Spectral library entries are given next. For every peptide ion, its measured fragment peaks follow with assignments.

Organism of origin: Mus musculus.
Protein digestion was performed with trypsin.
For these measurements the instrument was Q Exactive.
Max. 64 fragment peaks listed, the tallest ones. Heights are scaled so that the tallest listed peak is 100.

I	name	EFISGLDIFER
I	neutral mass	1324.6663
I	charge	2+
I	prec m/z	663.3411
136.076 (4%); 175.119 (15%) [y(1)]; 201.123 (5%) [internal IS]; 231.113 (28%); 249.123 (53%) [a(2)]
259.107 (10%) [b(2)-18]; 269.124 (4%); 277.118 (28%) [b(2)]; 372.191 (5%) [b(3)-18]; 373.171 (7%) [internal SGLD]
451.230 (11%) [y(3)]; 458.263 (4%); 564.314 (31%) [y(4)]; 679.341 (20%) [y(5)]; 792.426 (7%) [y(6)]
849.445 (35%) [y(7)]; 936.477 (100%) [y(8)]; 1049.563 (30%) [y(9)]
$$$$
Assignment confidence: near certain

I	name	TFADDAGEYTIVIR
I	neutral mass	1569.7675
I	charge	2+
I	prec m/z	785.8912
136.076 (5%) [imm(Y)]; 143.118 (4%); 175.119 (26%) [y(1)]; 187.072 (8%) [internal AD]; 198.087 (4%)
207.939 (4%); 221.128 (100%) [a(2)]; 229.395 (5%); 249.123 (52%) [b(2)]; 288.203 (26%) [y(2)]
302.099 (8%) [internal ADD]; 319.646 (5%); 387.271 (9%) [y(3)]; 399.733 (5%); 601.403 (16%) [y(5)]
742.318 (19%); 764.467 (43%) [y(6)]; 843.694 (7%); 950.533 (81%) [y(8)]; 1021.574 (44%) [y(9)]
1136.596 (34%) [y(10)]; 1251.625 (61%) [y(11)]; 1322.657 (62%) [y(12)]; 1441.162 (7%)
$$$$
Assignment confidence: near certain